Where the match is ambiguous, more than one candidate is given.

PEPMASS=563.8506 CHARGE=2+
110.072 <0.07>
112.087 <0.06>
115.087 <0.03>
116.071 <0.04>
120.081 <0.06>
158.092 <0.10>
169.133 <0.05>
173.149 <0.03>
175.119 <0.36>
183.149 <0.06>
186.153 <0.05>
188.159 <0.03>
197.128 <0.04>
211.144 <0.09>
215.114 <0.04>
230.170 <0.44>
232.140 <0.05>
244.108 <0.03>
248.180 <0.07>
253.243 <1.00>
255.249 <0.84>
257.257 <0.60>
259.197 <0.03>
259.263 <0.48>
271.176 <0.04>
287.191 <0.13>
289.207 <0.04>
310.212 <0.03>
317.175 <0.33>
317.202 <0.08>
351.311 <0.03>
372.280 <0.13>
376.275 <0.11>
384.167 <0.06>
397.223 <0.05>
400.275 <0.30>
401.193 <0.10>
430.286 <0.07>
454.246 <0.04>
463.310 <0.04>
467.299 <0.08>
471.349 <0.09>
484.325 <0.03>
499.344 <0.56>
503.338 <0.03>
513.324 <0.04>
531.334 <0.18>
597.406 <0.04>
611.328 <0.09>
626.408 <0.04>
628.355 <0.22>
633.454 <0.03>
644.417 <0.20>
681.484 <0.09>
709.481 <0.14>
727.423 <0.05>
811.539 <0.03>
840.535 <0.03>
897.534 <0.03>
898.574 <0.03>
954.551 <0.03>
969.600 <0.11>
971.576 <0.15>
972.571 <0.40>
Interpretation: (tmt)-GLVPLWGR
Certainty: 99%
Could also be: n/a
PTMs: a TMT 6/10/11-plex tag on the N-terminus; Precursor mass error: +0.4 ppm; Explained intensity: 35%; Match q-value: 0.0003
Peak identities: y1 +R at 175.119, y2 +G at 232.140, y5 +PLW at 628.355, y6 +V at 727.423, b1 +(tmt)-G at 287.191, b2 +L at 400.275, b3 +V at 499.344, b5 +PL at 709.481, y1-NH3 at 158.092, y2-NH3 at 215.114, y3-NH3 at 401.193, y5-NH3 at 611.328, a1 at 259.197, a2 at 372.280, a3 at 471.349, a5 at 681.484, internal LVP at 310.212, internal PLW at 397.223, internal PLWG at 454.246, imm R-NH3 at 112.087, whole tag at 230.170

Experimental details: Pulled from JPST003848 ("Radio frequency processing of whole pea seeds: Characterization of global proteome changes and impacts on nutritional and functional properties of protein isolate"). The sample analysed here came from Lathyrus oleraceus subsp. oleraceus. Conditions of this sample: material: seed protein isolate. Peptides were produced with trypsin as the protease. The measurements were made on Q Exactive.